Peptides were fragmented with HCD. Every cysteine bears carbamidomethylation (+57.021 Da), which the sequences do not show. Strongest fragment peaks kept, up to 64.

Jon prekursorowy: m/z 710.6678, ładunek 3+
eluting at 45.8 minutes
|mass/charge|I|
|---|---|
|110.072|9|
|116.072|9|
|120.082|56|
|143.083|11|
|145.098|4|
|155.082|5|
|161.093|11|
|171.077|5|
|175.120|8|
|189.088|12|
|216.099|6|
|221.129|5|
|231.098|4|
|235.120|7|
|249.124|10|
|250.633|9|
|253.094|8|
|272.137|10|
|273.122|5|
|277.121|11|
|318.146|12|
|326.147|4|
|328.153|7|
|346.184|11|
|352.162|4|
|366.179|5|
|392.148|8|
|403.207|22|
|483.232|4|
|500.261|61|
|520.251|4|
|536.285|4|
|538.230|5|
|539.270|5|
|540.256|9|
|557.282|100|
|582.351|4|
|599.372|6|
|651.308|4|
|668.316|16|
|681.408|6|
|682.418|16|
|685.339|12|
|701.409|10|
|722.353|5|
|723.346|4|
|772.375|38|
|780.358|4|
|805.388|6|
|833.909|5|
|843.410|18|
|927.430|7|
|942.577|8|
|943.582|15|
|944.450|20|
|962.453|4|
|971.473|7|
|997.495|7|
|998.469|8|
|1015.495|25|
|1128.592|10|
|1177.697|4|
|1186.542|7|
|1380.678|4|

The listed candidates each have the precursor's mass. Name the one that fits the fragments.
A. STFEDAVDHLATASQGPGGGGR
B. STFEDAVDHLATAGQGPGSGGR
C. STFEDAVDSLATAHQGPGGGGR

Best fit: A

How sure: very strong, 99%
Peaks accounted for: {"H immonium": 110.072, "F immonium": 120.082, "int GP": 155.082, "a2": 161.093, "b2-18": 171.077, "y1": 175.120, "b2": 189.088, "int SQ": 216.099, "int TF-28": 221.129, "int TF": 249.124, "y6^2": 250.633, "int DH": 253.094, "y3-17": 272.137, "int SQG": 273.122, "int FE": 277.121, "b3-18": 318.146, "int PGGGG": 326.147, "y4": 346.184, "int VDH": 352.162, "int DHL": 366.179, "int FED": 392.148, "y5": 403.207, "y6-17": 483.232, "y6": 500.261, "y7-17": 540.256, "y7": 557.282, "y8-17": 668.316, "y8": 685.339, "y9": 772.375, "y10": 843.410, "y11-17": 927.430, "y11": 944.450, "y20-18^2": 962.453, "y20^2": 971.473, "y12-18": 997.495, "y12-17": 998.469, "y12": 1015.495, "y13": 1128.592, "b11": 1186.542, "y15": 1380.678}